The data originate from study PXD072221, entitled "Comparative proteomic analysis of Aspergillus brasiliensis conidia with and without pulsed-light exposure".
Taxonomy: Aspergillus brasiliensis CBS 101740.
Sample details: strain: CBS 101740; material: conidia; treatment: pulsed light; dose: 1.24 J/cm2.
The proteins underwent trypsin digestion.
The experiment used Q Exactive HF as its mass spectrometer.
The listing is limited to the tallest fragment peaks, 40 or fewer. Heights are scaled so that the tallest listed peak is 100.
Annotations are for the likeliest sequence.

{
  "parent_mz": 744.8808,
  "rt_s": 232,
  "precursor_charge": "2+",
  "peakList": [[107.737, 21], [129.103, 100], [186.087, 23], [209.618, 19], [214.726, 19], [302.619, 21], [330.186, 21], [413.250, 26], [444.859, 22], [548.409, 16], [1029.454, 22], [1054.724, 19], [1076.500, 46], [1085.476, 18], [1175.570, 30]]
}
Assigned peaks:
m/z 129.103: y1-H2O
m/z 186.087: b2
m/z 413.250: b4
m/z 1076.500: y9
m/z 1175.570: y10
Proposed sequence: GQKVEVDEEKEAK (confidence 90%)
Modified residues: none
Chemical formula: C62H105N17O25
Precursor mass error: +0.2 ppm
Backbone bonds with an ion: 3 of 12
Measured neutral mass: 1487.747 Da
Order taken from the database: G1-Q2, E5-K13